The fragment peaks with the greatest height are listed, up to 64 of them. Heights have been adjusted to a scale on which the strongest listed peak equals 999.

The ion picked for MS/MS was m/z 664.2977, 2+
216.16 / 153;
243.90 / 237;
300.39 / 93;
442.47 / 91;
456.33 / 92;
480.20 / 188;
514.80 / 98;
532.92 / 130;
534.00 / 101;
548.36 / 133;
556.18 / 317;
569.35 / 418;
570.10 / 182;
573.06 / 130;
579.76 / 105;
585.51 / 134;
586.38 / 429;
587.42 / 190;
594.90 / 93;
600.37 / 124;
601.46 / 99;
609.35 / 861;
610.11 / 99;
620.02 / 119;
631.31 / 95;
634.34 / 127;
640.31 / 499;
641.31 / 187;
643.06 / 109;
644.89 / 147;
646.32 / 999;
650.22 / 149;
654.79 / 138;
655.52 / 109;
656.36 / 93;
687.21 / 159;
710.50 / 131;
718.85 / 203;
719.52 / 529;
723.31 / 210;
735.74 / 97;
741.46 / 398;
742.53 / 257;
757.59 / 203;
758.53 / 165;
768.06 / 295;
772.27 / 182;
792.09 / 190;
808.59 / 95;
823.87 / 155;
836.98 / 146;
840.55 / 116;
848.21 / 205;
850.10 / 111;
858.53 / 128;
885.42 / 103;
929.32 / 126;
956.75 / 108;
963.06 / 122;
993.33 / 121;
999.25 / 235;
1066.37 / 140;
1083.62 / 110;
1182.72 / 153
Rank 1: VDEVLYEDSSTA
Certainty: strong, 90%
Modifications: none; Formula: C56H86N12O25; Matched intensity: 20%; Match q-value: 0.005; Protein: 5-formyltetrahydrofolate cyclo-ligase (MTHFS, P49914); Protein positions: 192-203; Neutral mass: 1326.581 Da; Stretches of unproven order: V1-V4, D8-A12
Annotation:
mz,ion
480.20,y5
609.35,y6
772.27,y7
885.42,y8
556.18,b5
719.52,b6
848.21,b7
655.52,parent-H2O^2+

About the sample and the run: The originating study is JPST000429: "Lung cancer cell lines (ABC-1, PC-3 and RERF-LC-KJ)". Species sampled: Homo sapiens. Recorded for this sample: strain: RERF-LC-KJ; material: cells; health: lung adenocarcinoma. Protein cleavage by trypsin. Acquisition details: instrument LTQ Orbitrap, fragmentation CID. Fragment tolerance: 0.5 m/z.